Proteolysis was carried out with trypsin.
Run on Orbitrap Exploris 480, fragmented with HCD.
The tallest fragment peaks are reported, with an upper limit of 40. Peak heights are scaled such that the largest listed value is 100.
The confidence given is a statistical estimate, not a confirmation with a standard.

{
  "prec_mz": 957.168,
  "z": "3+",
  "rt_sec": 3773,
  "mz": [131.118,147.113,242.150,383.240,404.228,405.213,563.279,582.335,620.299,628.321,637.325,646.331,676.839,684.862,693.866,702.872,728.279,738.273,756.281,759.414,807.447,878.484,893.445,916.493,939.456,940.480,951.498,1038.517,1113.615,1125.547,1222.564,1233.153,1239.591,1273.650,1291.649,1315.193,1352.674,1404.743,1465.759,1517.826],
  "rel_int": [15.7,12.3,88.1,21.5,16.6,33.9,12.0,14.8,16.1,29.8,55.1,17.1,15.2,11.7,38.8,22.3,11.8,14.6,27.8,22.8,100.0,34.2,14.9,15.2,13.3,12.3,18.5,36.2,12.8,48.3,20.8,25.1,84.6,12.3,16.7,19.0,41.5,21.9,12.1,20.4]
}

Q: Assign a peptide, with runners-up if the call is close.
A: {"LQYPTKVEGSSTLLLNSC[Carbamidomethyl]APQAQHVK": 0.99}

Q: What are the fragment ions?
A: 147.113 is y1; 242.150 is b2; 383.240 is y3; 404.228 is y7++; 405.213 is b3; 563.279 is y10++; 582.335 is y5; 620.299 is y11++; 637.325 is b12-H2O++; 646.331 is b12++; 676.839 is y12++; 693.866 is b13-H2O++; 702.872 is b13++; 759.414 is b14++; 807.447 is y7; 878.484 is y8; 916.493 is b17++; 951.498 is parent-NH3+++; 1038.517 is y9; 1125.547 is y10; 1222.564 is y11-NH3; 1233.153 is y23++; 1239.591 is y11; 1273.650 is b12-H2O; 1291.649 is b12; 1352.674 is y12; 1404.743 is b13; 1465.759 is y13; 1517.826 is b14

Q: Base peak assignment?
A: The annotation at m/z 807.447 is y7, which stands for the last 7 residues (PQAQHVK), charge 1+.